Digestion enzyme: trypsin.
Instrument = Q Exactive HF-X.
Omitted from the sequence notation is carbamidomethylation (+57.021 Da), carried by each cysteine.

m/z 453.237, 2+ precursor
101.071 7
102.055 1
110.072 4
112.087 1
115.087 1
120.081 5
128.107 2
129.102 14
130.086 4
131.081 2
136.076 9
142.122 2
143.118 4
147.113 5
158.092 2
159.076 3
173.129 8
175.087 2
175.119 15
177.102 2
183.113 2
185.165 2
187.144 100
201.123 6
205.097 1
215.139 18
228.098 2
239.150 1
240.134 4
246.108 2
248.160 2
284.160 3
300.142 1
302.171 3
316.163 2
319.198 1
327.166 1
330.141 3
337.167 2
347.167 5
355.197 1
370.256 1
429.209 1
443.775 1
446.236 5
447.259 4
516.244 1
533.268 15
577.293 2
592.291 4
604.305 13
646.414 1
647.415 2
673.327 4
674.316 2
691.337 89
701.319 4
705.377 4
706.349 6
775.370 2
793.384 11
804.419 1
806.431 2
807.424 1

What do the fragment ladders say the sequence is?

The precursor at m/z 453.237, charge 2+, has a neutral mass of 904.459 Da.

Take water plus a proton (19.018) as the start and read the y series from the C-terminus:
y1 175.119: +156.101 = R
y3 347.167: +172.048 = a gap (could be D + G, in either order)
y4 446.236: +99.069 = V
y5 533.268: +87.032 = S
y6 604.305: +71.037 = A
y7 691.337: +87.032 = S
y8 804.419: +113.082 = L/I
What is left from the last y ion to MH+: 101.05 = T

b ladder as read from the N-terminus, with a proton (1.007) as the base:
b2 215.139: +214.132 = a gap (could be L/I + T, in either order)
b3 302.171: +87.032 = S

From these steps alone: TLSASV[gap 172.048]R. L = Leu or Ile.

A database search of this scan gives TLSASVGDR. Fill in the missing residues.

The gap of 172.048 is GD, calculated 172.048.
Calculated mass 904.461 Da; observed 904.459 Da.

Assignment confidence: very high, 99%
Annotated peaks:
112.087  R-NH3 immonium
131.081  int. SA-CO
158.092  y1-NH3
159.076  int. SA
173.129  int. LS-CO
175.119  y1
183.113  int. LS-H2O
187.144  a2
201.123  int. LS
215.139  b2
228.098  int. SAS-H2O
246.108  int. SAS
284.160  b3-H2O
302.171  b3
330.141  y3-NH3
337.167  y7-H2O++
347.167  y3
355.197  b4-H2O
429.209  y4-NH3
446.236  y4
516.244  y5-NH3
533.268  y5
604.305  y6
673.327  y7-H2O
674.316  y7-NH3
691.337  y7
804.419  y8